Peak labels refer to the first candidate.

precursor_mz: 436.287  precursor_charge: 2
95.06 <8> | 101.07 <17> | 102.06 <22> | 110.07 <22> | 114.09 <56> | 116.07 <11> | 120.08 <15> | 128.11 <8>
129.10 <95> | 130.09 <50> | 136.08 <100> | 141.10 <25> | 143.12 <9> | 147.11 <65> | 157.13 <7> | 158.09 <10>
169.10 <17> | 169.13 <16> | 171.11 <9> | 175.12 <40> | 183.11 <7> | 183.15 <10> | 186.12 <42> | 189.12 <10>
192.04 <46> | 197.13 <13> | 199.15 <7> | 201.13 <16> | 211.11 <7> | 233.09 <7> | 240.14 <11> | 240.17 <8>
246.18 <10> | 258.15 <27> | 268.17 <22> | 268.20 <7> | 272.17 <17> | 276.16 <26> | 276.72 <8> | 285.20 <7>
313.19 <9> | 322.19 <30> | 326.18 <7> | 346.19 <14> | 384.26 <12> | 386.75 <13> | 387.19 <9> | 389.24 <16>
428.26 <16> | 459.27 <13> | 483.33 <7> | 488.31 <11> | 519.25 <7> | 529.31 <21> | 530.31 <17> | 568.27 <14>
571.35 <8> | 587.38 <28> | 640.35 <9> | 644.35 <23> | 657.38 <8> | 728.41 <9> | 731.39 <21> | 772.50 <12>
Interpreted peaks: 147.11: y1 +K; 276.16: y2 +E; 389.24: y3 +L; 488.31: y4 +V; 587.38: y5 +V; 772.50: y6 +K[+57.0215]; 386.75: y6++; 285.20: b2 +VK[+57.0215]; 384.26: b3 +V; 483.33: b4 +V; 129.10: y1-H2O; 130.09: y1-NH3; 258.15: y2-H2O; 268.17: b2-NH3; 102.06: imm(E)
ID: VK[+57.0215]VVLEK
Certainty: 0.90
Theoretical neutral mass: 870.5539 Da; Matched intensity: 33%; Bond coverage: 6 of 6; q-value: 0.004; Order taken from the database: none

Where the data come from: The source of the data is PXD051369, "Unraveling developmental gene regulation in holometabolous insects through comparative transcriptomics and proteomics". organism=Bombyx mori. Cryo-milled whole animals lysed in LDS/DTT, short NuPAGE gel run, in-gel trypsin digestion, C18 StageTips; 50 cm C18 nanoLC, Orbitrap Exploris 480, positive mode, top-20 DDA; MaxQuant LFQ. Sample details: material: whole animal; time: egg, freshly laid (white); stage: egg. The digestion used trypsin. The mass spectrometer used was Orbitrap Exploris 480, with HCD as the fragmentation method.